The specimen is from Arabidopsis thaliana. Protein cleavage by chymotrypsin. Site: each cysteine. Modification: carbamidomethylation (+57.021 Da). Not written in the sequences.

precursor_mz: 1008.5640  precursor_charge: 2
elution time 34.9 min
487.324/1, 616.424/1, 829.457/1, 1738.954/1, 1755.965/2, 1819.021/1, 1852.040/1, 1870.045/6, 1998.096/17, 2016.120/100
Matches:
* QAKCLETGETVAIKKVLQ - 60%
* another sequence or form - 40%
Observed mass: 2015.113 Da
Labelled peaks:
2016.12	prec
1870.05	b17
1738.95	b16-H2O
487.32	y4
1852.04	b17-H2O
829.46	b15^2